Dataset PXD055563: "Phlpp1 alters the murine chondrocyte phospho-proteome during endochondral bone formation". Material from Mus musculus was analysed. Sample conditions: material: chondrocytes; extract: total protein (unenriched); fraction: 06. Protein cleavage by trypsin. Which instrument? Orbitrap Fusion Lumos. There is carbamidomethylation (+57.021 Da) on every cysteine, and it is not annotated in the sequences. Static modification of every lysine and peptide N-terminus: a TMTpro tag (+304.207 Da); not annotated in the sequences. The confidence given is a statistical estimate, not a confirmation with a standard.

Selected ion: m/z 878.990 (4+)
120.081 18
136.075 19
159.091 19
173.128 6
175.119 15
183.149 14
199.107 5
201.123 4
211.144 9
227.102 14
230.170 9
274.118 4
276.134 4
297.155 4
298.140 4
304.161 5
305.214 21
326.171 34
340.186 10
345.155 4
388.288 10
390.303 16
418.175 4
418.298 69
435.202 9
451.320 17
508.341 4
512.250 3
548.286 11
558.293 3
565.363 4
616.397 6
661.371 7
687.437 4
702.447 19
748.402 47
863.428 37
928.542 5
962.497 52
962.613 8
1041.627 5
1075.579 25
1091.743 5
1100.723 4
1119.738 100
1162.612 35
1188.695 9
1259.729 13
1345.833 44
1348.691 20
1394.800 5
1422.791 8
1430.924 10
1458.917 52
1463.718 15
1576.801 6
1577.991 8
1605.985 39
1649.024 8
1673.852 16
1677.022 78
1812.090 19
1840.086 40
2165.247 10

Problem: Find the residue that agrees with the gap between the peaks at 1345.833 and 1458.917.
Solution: Delta = 113.084; match: leucine or isoleucine (L/I) (residue mass 113.084).

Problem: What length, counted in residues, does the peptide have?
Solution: It has 25 residues.

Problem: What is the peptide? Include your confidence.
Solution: IPTAKPELFAYPLDWSIVDSILMER
Confidence in the match: confident, 99%

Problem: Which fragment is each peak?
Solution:
  120.081 imm(F)
  136.075 imm(Y)
  159.091 imm(W)
  173.128 int SI-CO
  175.119 y1
  183.149 int PL-CO
  199.107 int PT
  201.123 int SI
  211.144 int PL
  227.102 int PE
  274.118 int WS
  304.161 y2
  305.214 intact tag
  326.171 int PLD
  340.186 int PEL
  390.303 a1
  418.175 y3-NH3
  418.298 b1
  435.202 y3
  512.250 int PLDW
  548.286 y4
  558.293 int PELFA
  616.397 b3
  661.371 y5
  687.437 b4
  702.447 int PTAK
  748.402 y6
  863.428 y7
  928.542 int PTAKPE
  962.497 y8
  1075.579 y9
  1091.743 a5
  1119.738 b5
  1162.612 y10
  1345.833 b7
  1348.691 y11
  1430.924 a8
  1458.917 b8
  1463.718 y12
  1576.801 y13
  1577.991 a9
  1605.985 b9
  1649.024 a10
  1673.852 y14
  1677.022 b10
  1812.090 a11
  1840.086 b11
  2165.247 b14

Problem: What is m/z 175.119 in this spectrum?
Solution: The signal at m/z 175.119 corresponds to y1, namely the last residue (R), charge 1+.

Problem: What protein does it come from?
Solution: RNA-binding protein 25 (Rbm25, B2RY56), residues 740 to 764.